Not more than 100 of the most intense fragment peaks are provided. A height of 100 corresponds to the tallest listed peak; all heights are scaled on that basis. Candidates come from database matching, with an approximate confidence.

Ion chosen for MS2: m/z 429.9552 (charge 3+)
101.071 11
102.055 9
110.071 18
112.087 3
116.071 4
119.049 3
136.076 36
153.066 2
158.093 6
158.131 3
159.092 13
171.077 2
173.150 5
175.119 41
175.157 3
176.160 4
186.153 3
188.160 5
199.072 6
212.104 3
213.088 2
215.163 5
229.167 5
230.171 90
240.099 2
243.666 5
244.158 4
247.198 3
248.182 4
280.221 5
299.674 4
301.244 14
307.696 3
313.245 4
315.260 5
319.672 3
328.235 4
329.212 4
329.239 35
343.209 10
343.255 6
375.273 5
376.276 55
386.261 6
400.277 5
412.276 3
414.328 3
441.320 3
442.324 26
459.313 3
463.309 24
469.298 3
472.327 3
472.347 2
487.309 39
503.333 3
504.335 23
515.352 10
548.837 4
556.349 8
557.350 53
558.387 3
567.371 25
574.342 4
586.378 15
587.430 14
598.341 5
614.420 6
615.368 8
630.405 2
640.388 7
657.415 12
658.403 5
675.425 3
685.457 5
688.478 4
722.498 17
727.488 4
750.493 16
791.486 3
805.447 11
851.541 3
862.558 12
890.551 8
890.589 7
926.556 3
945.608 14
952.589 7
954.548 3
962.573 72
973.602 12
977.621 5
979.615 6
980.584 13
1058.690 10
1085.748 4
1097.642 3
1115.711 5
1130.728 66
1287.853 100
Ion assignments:
y1: 175.119
y7: 945.608
b1: 343.255
b2: 400.277
b3: 487.309
b4: 586.378
b5: 657.415
y1-NH3: 158.093
y2-NH3: 515.352
y3-NH3: 614.420
y4-NH3: 685.457
b3-H2O: 469.298
a1: 315.260
a3: 459.313
a4: 558.387
p: 1287.853
immonium R-NH3: 112.087
whole tag: 230.171
Best match: [+229.1629]-LGSVAVK[+229.1629]R [very likely, 90%]
Mods: a TMT 6/10/11-plex tag on the N-terminus and a TMT 6/10/11-plex tag on K7; Elemental formula: C52[13C]8H108N14[15N]2O14; Precursor mass error: -0.2 ppm; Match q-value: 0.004; Order not fixed by the main ion series: V6-K7

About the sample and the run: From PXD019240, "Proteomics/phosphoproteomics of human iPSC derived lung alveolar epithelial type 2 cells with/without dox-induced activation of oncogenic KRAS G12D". The sample was prepared from Homo sapiens. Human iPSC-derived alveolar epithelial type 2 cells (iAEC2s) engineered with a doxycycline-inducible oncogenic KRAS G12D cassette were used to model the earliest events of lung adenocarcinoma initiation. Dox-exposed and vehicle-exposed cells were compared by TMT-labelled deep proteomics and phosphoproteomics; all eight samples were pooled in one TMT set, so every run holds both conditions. Sample details: strain: iPSC line with NKX2-1 GFP and SFTPC tdTomato reporters; material: iPSC-derived alveolar epithelial type 2 cells; genotype: doxycycline-inducible KRAS G12D in AAVS1; extract: whole proteome; tmt mix: doxycycline vs vehicle. The protease here was trypsin. Instrument used: Q Exactive HF-X. These are deconvoluted peaks, so an ion of higher charge, the precursor included, can appear at its 1+ m/z.